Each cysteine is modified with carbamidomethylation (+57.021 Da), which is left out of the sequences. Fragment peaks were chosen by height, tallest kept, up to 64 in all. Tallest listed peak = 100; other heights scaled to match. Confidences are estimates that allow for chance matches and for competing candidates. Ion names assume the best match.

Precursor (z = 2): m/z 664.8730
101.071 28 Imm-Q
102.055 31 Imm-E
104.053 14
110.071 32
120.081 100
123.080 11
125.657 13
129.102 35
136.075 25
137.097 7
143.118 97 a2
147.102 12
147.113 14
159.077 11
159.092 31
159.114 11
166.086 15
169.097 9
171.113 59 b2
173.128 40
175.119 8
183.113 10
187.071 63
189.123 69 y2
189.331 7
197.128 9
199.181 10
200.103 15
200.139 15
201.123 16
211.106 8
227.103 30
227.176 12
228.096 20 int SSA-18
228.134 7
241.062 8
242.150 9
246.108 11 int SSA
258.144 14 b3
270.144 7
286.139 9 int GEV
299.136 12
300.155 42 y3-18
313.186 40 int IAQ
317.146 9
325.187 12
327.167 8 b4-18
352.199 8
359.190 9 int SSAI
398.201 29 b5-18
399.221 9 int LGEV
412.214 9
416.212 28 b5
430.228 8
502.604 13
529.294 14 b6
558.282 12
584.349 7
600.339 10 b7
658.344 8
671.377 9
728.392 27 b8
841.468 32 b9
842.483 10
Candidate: AVSSAIAQLLGEVA
Confidence: 99%
Lower-ranked matches: none found
Modified residues: none | Chemical formula: C58H101N15O20 | Calculated mass: 1327.7347 Da | Cleavages seen: 8 of 13 | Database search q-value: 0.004 | Specificity: one end was not made by the enzyme

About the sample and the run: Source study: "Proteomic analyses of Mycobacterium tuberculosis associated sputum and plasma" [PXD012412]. Species listed for the study: Mycobacterium tuberculosis and Homo sapiens. The proteins had been digested by trypsin. Recorded with HCD fragmentation (instrument: Q Exactive).